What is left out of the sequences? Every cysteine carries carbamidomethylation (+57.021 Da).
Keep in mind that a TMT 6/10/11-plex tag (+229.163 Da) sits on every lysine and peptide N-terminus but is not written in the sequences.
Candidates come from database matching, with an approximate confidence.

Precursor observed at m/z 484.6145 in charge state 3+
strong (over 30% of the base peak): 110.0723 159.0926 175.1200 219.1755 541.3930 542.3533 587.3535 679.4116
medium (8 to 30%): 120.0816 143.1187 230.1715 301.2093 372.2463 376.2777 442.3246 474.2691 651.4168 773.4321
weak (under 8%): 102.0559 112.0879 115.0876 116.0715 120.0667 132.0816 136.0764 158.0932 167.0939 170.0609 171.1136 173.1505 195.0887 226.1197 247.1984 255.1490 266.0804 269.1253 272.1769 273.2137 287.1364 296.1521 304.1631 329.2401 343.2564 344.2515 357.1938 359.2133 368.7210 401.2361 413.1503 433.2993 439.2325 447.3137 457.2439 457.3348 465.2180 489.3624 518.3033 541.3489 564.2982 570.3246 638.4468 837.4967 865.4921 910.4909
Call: AALGHWLGIER
Certainty: 99%
Mods: only the fixed ones | Chemical formula: C64[13C]4H107N18[15N]O16 | Precursor error: -2.1 ppm | Matched intensity: 73% | Cleavages seen: 9 of 10 | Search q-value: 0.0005 | Protein's organism: Cupriavidus necator | Observed mass: 1450.822 Da
Explained peaks: imm E 102.06, imm H 110.07, imm R-NH3 112.09, internal LG-CO 143.12, y1-NH3 158.09, imm W 159.09, internal GH-CO 167.09, internal LG 171.11, y1 175.12, internal GH 195.09, whole tag 230.17, a1 273.21, y2-NH3 287.14, b1 301.21, y2 304.16, a2 344.25, internal WLG 357.19, b2 372.25, y4-NH3 457.24, a3 457.33, y4 474.27, b8^2 518.30, b4 542.35, y5-NH3 570.32, y5 587.35, a5 651.42, b5 679.41, y6 773.43, a6 837.50, b6 865.49, y7 910.49

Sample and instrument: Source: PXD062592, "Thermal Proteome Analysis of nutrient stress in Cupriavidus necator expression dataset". Sample species: Cupriavidus necator H16. The study examines how Cupriavidus necator H16 responds to nitrogen limitation, which induces PHA bioplastic production. Cells were grown 48 h in minimal gluconate medium with full or limited ammonium. They were compared by expression proteomics and by TMT-labelled thermal proteome profiling of intact cells across a heat gradient. Sample conditions: strain: H16; material: cells. Cleaved with trypsin. Tandem mass spectra were obtained on Q Exactive. Processing: isotope clusters collapsed and converted to charge 1; other peaks left as measured.